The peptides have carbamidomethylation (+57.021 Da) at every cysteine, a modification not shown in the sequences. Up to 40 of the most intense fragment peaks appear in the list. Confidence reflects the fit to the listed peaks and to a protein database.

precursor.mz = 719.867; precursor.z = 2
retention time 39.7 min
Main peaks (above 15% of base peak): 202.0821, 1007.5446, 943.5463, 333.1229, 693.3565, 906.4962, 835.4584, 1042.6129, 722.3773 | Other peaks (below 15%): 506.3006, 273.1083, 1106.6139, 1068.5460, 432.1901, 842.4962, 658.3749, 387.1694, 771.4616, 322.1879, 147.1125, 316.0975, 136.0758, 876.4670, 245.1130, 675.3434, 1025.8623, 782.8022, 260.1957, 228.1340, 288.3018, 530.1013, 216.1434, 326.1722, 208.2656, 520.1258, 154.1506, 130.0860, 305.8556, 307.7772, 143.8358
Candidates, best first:
  SNMVTALTDM(ox)VIK - 0.99
Modified residues: oxidation on M10; Molecular formula: C60H107N15O21S2; Monoisotopic mass: 1437.7207 Da; Cleavages seen: 9 of 12; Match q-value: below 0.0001; Source protein: Chitinase ChiA (chiA, A5FB63); Protein positions: 1370-1382; Species: Flavobacterium johnsoniae; Observed mass: 1437.719 Da; Stretches of unproven order: S1-N2, T8-D9, M10-V11
Ion assignments: y1-NH3 130.0860 | y1 147.1125 | b2 202.0821 | y2 260.1957 | b3-NH3 316.0975 | b3 333.1229 | b4 432.1901 | y4 506.3006 | y6-CH4SO 658.3749 | y6 722.3773 | y7-CH4SO 771.4616 | y7 835.4584 | y8-CH4SO 842.4962 | y8 906.4962 | y9-CH4SO 943.5463 | y9 1007.5446 | y10-CH4SO 1042.6129 | y10 1106.6139

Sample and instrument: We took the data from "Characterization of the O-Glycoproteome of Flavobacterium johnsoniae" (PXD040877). Source species: Flavobacterium johnsoniae UW101. The sample: strain: UW101; extract: SDS-PAGE gel bands, trypsin digest. The digestion used trypsin. The instrument was Orbitrap Fusion Lumos.